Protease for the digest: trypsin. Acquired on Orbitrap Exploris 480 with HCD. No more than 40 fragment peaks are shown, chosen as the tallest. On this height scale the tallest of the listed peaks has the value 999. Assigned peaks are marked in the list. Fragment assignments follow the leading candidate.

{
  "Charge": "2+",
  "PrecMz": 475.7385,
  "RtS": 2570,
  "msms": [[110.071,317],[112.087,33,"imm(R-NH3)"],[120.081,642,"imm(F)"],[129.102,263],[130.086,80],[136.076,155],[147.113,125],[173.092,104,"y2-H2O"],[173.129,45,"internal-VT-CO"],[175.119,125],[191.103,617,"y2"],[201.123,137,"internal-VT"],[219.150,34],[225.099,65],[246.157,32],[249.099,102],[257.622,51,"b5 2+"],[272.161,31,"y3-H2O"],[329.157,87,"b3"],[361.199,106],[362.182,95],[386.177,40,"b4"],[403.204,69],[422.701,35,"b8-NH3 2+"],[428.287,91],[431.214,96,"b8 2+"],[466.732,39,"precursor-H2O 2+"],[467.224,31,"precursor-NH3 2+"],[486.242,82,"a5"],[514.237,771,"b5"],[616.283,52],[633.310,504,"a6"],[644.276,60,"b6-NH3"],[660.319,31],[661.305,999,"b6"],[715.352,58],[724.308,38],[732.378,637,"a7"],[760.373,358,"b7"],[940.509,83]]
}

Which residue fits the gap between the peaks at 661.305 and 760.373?
The spacing comes out at 99.068. That corresponds to valine (V), residue mass 99.068.

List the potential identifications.
RGDGQFVTA
Match probability: 99%
Could also be: none close